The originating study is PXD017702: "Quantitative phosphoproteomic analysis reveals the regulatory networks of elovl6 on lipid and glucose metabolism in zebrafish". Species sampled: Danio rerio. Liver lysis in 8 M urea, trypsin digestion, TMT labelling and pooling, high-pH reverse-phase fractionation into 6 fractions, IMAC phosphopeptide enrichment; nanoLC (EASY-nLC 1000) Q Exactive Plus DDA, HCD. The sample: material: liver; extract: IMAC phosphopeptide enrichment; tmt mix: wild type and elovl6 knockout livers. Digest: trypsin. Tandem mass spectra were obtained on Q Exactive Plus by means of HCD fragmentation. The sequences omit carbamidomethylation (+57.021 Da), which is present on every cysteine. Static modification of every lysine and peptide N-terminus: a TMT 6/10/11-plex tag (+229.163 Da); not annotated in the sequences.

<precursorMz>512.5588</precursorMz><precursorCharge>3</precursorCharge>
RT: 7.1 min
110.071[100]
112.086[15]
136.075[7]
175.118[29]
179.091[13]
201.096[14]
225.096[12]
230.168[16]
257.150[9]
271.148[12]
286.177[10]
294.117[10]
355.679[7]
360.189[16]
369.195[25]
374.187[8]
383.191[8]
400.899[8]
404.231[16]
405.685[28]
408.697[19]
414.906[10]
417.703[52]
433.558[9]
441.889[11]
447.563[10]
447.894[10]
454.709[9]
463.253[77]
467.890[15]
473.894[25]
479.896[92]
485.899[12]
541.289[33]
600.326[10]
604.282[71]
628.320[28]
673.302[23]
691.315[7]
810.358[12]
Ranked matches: {"SSHSHS[Phospho]PMSNR": "firm, 99%"}
PTMs: phosphorylation on S6; Chemical formula: C55[13C]4H96N20[15N]O23PS; Theoretical neutral mass: 1534.6551 Da; Error: -0.3 ppm; Intensity explained: 63%; Bond coverage: 6 of 10; From protein: Transformer-2 protein homolog beta (tra2b, Q7ZUG9); Observed mass: 1534.655 Da; Residues whose order the peaks leave open: S1-S2, P7-N10
Explained peaks: 110.071: imm(H) | 479.896: p-H3PO4+++ | 604.282: y5+ | 417.703: b6-H3PO4++ | 541.289: b3+ | 175.118: y1+ | 628.320: b4+ | 405.685: y7-H3PO4++ | 673.302: y6-H3PO4+ | 404.231: b2+ | 230.168: whole tag | 112.086: imm(R-NH3) | 271.148: b3++ | 225.096: internal SH | 810.358: y7-H3PO4+ | 600.326: a4+ | 374.187: b5-H2O++ | 383.191: b5++